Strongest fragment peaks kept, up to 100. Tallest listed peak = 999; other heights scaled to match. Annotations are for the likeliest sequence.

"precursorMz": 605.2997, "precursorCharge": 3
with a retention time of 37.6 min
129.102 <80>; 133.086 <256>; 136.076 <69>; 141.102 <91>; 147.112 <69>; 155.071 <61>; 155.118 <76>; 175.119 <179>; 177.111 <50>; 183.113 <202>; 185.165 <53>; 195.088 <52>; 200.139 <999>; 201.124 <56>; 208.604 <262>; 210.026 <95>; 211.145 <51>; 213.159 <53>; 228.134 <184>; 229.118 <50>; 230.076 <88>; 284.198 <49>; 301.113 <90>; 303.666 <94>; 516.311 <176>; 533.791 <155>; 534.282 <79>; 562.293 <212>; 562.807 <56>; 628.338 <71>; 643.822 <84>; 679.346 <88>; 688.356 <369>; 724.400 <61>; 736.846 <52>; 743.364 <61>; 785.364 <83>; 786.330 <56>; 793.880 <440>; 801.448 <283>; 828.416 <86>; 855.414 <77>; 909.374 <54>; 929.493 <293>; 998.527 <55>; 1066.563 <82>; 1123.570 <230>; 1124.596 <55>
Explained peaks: 175.119 is y1 +R | 516.311 is y4 +EVL | 688.356 is y6 +GD | 801.448 is y7 +I | 929.493 is y8 +Q | 1066.563 is y9 +H | 533.791 is y9^2 | 1123.570 is y10 +G | 562.293 is y10^2 | 643.822 is y11^2 +Y | 679.346 is y12^2 +A | 736.846 is y13^2 +D | 793.880 is y14^2 +N | 228.134 is b2 +NI | 785.364 is y14-NH3^2 | 200.139 is a2 | 185.165 is internal VL-CO | 195.088 is internal GH | 201.124 is internal EV-CO | 213.159 is internal VL | 229.118 is internal EV | 230.076 is internal ND | 301.113 is internal NDA | 136.076 is imm(Y)
Best hit: NINDAYGHQIGDEVLR
Est. probability: 99%
Elemental formula: C77H120N24O27 | Share of listed intensity explained: 67% | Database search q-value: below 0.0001 | Precursor neutral mass: 1812.877 Da

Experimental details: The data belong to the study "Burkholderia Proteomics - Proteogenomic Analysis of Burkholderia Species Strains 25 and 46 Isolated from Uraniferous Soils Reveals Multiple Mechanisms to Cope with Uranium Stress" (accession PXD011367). The sample is from Burkholderia sp. H5.7(2011). The sample: strain: SRS-46; genome: SAMN08567954; material: cells; treatment: untreated (no uranium); dose: 0 µM uranium; time: 1 day; medium: 4 M medium with 0.04% yeast extract. enzyme=trypsin. Spectrometer: Q Exactive.